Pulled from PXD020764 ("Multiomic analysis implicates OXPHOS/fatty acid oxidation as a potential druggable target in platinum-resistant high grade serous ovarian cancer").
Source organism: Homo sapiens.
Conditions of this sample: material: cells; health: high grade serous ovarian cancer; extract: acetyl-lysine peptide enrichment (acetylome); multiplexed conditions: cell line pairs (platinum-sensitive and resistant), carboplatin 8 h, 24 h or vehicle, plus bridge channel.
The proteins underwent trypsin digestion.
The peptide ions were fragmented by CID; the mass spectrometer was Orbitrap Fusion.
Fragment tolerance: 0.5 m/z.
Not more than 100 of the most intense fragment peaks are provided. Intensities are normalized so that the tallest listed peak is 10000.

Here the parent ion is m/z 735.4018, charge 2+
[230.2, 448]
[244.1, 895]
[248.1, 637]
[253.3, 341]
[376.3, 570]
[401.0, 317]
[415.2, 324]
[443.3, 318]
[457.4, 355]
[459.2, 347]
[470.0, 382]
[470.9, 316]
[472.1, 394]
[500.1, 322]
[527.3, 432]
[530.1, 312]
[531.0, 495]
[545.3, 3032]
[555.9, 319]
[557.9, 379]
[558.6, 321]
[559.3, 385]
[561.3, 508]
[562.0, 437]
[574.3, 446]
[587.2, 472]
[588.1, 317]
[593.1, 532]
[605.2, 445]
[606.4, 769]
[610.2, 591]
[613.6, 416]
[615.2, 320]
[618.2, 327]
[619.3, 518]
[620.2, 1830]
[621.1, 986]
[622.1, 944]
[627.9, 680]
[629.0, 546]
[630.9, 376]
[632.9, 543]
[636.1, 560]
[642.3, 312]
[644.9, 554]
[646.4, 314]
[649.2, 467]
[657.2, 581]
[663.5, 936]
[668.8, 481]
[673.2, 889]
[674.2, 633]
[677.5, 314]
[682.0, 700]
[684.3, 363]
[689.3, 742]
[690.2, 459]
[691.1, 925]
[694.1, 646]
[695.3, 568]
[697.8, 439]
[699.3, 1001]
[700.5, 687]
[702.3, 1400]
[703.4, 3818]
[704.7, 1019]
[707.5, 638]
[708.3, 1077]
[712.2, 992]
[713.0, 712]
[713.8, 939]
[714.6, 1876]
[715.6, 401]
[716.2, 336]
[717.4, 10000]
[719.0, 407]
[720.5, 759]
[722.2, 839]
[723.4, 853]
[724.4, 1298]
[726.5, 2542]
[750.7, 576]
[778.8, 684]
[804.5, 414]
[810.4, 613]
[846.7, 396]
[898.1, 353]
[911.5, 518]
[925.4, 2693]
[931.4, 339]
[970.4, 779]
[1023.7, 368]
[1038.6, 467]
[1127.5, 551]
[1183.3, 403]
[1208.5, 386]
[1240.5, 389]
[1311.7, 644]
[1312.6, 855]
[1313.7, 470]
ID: [TMT6plex]-GNVYFDLK[Acetyl]SR
Match confidence: very strong
Also possible: none in contention
Chemical formula: C64[13C]4H105N16[15N]O19 | Monoisotopic mass: 1468.7877 Da | Error: +0.9 ppm | Intensity explained: 18% | Protein match: Probable cysteine--tRNA ligase, mitochondrial (CARS2, Q9HA77) | Taxon: Homo sapiens
Peak identities:
ion	m/z
y2-H2O	244.1
y3-NH3	415.2
b3	500.1
y4-H2O	527.3
y4	545.3
y5-H2O	642.3
b4-NH3	646.4
b4	663.5
parent-H2O++	726.5
b5	810.4
b6	925.4
y7	970.4
b7	1038.6
b8	1208.5